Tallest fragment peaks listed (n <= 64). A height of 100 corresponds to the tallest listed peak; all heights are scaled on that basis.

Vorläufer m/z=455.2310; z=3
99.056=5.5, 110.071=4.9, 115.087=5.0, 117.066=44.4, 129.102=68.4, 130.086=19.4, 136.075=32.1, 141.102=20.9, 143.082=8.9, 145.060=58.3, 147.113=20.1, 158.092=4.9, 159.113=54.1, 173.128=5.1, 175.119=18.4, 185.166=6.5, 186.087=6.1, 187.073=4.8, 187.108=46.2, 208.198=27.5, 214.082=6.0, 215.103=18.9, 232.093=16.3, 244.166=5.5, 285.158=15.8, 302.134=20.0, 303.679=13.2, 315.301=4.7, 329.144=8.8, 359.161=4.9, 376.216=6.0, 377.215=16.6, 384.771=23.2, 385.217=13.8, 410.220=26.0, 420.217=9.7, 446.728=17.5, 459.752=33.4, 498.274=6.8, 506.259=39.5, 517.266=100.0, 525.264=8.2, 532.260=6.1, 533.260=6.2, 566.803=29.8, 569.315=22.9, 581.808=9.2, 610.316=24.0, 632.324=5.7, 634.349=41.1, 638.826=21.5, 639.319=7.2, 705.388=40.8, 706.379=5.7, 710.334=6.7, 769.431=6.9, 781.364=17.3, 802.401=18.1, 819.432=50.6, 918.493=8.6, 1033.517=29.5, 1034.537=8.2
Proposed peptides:
1. SGSVDVNAKETTR, probability 99%
Mods: none | Elemental formula: C54H94N18O23 | Calculated mass: 1362.6739 Da | Intensity explained: 64% | Order not shown by the fragments: none
Peak identities:
99.056=5.5 ?, 110.071=4.9 ?, 115.087=5.0 ?, 117.066=44.4 a2+, 129.102=68.4 ?, 130.086=19.4 ?, 136.075=32.1 ?, 141.102=20.9 ?, 143.082=8.9 ?, 145.060=58.3 b2+, 147.113=20.1 ?, 158.092=4.9 y1-NH3+, 159.113=54.1 internal SV-CO, 173.128=5.1 ?, 175.119=18.4 y1+, 185.166=6.5 ?, 186.087=6.1 internal NA, 187.073=4.8 ?, 187.108=46.2 internal SV, 208.198=27.5 ?, 214.082=6.0 b3-H2O+, 215.103=18.9 internal VD, 232.093=16.3 b3+, 244.166=5.5 ?, 285.158=15.8 internal VNA, 302.134=20.0 internal SVD, 303.679=13.2 ?, 315.301=4.7 ?, 329.144=8.8 internal DVN, 359.161=4.9 ?, 376.216=6.0 ?, 377.215=16.6 y3+, 384.771=23.2 ?, 385.217=13.8 ?, 410.220=26.0 y7++, 420.217=9.7 ?, 446.728=17.5 ?, 459.752=33.4 y8++, 498.274=6.8 ?, 506.259=39.5 y4+, 517.266=100.0 y9++, 525.264=8.2 ?, 532.260=6.1 ?, 533.260=6.2 ?, 566.803=29.8 y10++, 569.315=22.9 ?, 581.808=9.2 ?, 610.316=24.0 y11++, 632.324=5.7 ?, 634.349=41.1 y5+, 638.826=21.5 y12++, 639.319=7.2 ?, 705.388=40.8 y6+, 706.379=5.7 ?, 710.334=6.7 ?, 769.431=6.9 ?, 781.364=17.3 ?, 802.401=18.1 y7-NH3+, 819.432=50.6 y7+, 918.493=8.6 y8+, 1033.517=29.5 y9+, 1034.537=8.2 ?

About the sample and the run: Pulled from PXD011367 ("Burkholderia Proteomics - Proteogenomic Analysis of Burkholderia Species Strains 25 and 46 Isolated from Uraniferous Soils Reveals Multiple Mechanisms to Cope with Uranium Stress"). Sample organism: Burkholderia sp. H5.7(2011). The sample: strain: SRS-46; genome: SAMN08567954; material: cells; treatment: uranyl nitrate; dose: 1000 µM uranium; time: 1 day; medium: 4 M medium with 0.04% yeast extract. Proteins were subjected to digestion with trypsin. Instrument of acquisition: Q Exactive.